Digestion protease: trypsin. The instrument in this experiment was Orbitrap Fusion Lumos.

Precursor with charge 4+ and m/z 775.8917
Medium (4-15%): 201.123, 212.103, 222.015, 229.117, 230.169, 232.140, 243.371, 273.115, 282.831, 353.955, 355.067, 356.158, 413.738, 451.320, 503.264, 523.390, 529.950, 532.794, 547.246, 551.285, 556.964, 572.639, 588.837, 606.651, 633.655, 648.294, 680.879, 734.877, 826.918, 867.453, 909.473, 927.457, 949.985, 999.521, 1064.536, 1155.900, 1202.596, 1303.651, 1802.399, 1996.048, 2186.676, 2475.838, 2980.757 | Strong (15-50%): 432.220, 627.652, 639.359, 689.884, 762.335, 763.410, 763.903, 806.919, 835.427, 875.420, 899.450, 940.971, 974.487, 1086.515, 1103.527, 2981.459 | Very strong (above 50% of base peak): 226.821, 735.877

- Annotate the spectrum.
  - 875.420: y8
- 1103.527: y10
- 835.427: b13^2
- 762.335: y7
- 689.884: b10^2
- 899.450: b14^2
- 806.919: b12^2
- 974.487: y9
- 940.971: b15-H2O^2
- 763.410: b11^2
- 432.220: y4
- 639.359: b9^2
- 1086.515: y10-NH3
- 648.294: y6
- 588.837: b8^2
- 680.879: b10-H2O^2
- 547.246: y5
- 201.123: int. TV
- 1202.596: y11
- 949.985: b15^2
- 1303.651: y12
- 826.918: b13-NH3^2
- 229.117: int. VE
- 232.140: y2
- 999.521: b16^2

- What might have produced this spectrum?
  #1 (tmtpro)-AYRPGDVLTTM(ox)SGQTVEVLNTDAEGR	99%